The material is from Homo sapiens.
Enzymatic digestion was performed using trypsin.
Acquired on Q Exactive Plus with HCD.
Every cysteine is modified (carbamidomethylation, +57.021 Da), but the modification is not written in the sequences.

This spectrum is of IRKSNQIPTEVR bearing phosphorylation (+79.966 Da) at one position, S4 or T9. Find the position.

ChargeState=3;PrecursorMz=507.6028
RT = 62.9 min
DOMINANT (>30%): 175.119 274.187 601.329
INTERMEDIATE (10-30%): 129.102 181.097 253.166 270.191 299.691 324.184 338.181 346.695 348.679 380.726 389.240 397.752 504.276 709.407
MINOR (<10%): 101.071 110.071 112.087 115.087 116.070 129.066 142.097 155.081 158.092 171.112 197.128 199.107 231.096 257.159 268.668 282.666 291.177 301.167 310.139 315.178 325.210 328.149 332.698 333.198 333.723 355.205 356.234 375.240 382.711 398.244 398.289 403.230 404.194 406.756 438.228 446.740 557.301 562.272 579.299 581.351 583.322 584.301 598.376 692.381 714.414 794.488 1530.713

Judged by y(5)(2+) at 301.167, y(4) at 504.276 and y(5) at 601.329, the fit is to S4 and not to T9. Position of the modification: S4. Written out: IRKS[Phospho]NQIPTEVR.

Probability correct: 0.99
Assigned peaks: y(1) = 175.119 | y(2) = 274.187 | y(3) = 403.230 | y(4) = 504.276 | y(5) = 601.329 | y(5)(2+) = 301.167 | y(6) = 714.414 | b(2) = 270.191 | b(3) = 398.289 | b(6)(2+) = 404.194 | y(1)-NH3 = 158.092 | y(2)-NH3 = 257.159 | y(5)-H2O = 583.322 | y(5)-NH3 = 584.301 | b(2)-NH3 = 253.166 | b(5)-H3PO4 = 581.351 | b(5)-H3PO4(2+) = 291.177 | b(6)-H3PO4 = 709.407 | b(6)-H3PO4(2+) = 355.205 | int PT-CO = 171.112 | int PT-H2O = 181.097 | int PT = 199.107 | int TE = 231.096 | int PTE-H2O = 310.139 | int PTE = 328.149 | imm Q = 101.071 | imm R-NH3 = 112.087